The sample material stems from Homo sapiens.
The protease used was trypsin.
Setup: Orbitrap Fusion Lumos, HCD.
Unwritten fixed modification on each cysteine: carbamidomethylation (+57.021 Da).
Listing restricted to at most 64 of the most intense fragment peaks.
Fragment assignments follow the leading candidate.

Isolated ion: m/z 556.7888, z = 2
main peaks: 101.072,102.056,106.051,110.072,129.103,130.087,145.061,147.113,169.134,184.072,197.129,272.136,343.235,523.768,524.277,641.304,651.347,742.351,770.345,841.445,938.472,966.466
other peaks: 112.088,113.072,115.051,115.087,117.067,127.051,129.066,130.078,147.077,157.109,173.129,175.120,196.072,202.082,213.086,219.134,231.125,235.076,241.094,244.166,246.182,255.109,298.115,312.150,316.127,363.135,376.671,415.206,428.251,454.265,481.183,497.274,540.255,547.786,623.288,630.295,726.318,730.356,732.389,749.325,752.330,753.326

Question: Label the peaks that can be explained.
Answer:
mz,ion
147.113,y1
770.345,b7
129.103,y1-H2O
343.235,y3
130.087,y1-NH3
272.136,b2
169.134,int PV-CO
102.056,immonium E
938.472,a9
742.351,a7
197.129,int PV
966.466,b9
841.445,y8
641.304,b6
540.255,b5
246.182,y2
376.671,b7-H2O++
255.109,b2-NH3
753.326,b7-NH3
213.086,int DP
312.150,b6-H2O++
454.265,y4-H2O
623.288,b6-H2O
547.786,p-H2O++
752.330,b7-H2O
112.088,immonium R-NH3

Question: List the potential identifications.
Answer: {"RDPGNTEPVK": "secure, 99%"}

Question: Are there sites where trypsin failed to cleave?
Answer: 1 altogether: after R1.

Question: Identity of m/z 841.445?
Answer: That's y8 at m/z 841.445, in other words the last 8 residues (PGNTEPVK), charge 1+.

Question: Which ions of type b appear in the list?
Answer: b2, b5, b6, b7 and b9.